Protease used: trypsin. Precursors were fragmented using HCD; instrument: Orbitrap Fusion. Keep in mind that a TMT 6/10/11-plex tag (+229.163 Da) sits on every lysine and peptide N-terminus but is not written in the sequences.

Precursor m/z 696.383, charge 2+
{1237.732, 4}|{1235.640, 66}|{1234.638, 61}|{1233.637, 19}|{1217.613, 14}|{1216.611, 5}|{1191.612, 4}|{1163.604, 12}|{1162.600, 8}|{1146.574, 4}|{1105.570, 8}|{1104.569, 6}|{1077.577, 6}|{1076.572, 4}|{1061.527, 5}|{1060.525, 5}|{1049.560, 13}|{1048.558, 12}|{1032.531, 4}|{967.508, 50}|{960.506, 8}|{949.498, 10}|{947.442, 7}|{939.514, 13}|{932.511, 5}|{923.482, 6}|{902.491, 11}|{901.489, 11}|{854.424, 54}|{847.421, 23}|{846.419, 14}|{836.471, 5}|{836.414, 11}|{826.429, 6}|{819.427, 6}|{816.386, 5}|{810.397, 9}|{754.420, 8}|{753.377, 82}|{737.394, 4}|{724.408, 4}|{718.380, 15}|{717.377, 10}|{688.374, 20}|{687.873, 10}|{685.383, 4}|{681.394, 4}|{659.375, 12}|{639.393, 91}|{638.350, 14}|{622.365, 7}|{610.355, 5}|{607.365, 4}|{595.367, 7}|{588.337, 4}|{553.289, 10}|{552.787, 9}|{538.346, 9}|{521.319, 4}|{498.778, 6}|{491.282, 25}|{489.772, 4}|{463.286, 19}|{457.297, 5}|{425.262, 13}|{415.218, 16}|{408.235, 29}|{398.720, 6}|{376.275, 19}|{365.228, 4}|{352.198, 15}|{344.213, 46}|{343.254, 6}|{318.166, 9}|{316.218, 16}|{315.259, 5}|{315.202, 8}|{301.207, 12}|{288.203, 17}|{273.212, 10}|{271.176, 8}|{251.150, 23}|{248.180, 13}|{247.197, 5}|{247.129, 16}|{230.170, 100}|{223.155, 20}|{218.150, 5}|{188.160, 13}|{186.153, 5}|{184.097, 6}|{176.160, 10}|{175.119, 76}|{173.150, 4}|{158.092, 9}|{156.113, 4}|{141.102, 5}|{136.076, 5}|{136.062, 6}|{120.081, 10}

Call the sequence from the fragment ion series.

Precursor neutral mass is 1390.751 Da (m/z 696.383, charge state 2+).

With water plus a proton (19.018) as the starting point, the y ladder from the C-terminus reads:
y1 175.119: +156.101 = R
y2 288.203: +113.084 = L/I
y3 425.262: +137.059 = H
y4 538.346: +113.084 = L/I
y5 639.393: +101.047 = T
y6 754.420: +115.027 = D
y7 901.489: +147.069 = F
y8 1048.558: +147.069 = F
From the last y ion up to MH+: 343.20 = N with the terminal +229.16

b ions, from the N-terminus, starting at a proton (1.007):
b1 344.213: +343.206 = N with the terminal +229.16
b2 491.282: +147.069 = F
b3 638.350: +147.068 = F
b4 753.377: +115.027 = D
b5 854.424: +101.047 = T
b6 967.508: +113.084 = L/I
b7 1104.569: +137.061 = H
Whole peptide (MH+, less water) minus the last b ion: 269.18 = maybe L/I + R; order not shown

Peptide matched to the spectrum: NFFDTLHIR, computed mass 1390.756 Da. Caveat: nothing in these steps tells L from I.

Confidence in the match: firm
Peak annotations: y1 (175.119) | y2 (288.203) | y3 (425.262) | y4 (538.346) | y5 (639.393) | y6 (754.420) | y7 (901.489) | y8 (1048.558) | b1 (344.213) | b2 (491.282) | b3 (638.350) | b4 (753.377) | b5 (854.424) | b6 (967.508) | b7 (1104.569) | b7(2+) (552.787) | y1-17 (158.092) | y2-17 (271.176) | y3-17 (408.235) | y4-17 (521.319) | y5-17 (622.365) | y6-17 (737.394) | b5-18 (836.414) | b6-18 (949.498) | a1 (316.218) | a2 (463.286) | a3 (610.355) | a5 (826.429) | a6 (939.514) | a7 (1076.572) | parent-17(2+) (687.873) | int. LH-28 (223.155) | int. LH (251.150) | int. TLH (352.198) | imm(F) (120.081) | whole tag (230.170) | b7(2+) iso1 (553.289) | y7 iso1 (902.491) | y8 iso1 (1049.560) | b7 iso1 (1105.570)